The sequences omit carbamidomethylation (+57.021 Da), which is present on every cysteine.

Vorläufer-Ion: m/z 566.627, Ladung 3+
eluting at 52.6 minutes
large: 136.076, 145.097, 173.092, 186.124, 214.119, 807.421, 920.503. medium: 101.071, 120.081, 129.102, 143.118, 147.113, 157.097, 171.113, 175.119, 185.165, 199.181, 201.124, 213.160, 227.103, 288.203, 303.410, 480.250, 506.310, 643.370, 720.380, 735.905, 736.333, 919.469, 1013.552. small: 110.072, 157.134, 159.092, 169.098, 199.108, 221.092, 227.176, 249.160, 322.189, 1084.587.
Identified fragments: imm Q (101.071); imm H (110.072); imm F (120.081); a2 (145.097); b2 (173.092); y1 (175.119); y2 (288.203); y5^2 (322.189); y12^3 (480.250); y4 (506.310); y5 (643.370); y8 (1013.552); y9 (1084.587)
Assignment: TASPEQAQEIHAFIR
Probability: 99%
Cleavages seen: 8 of 14
Neutral mass: 1696.859 Da

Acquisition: enzyme=trypsin. The fragmentation method was HCD.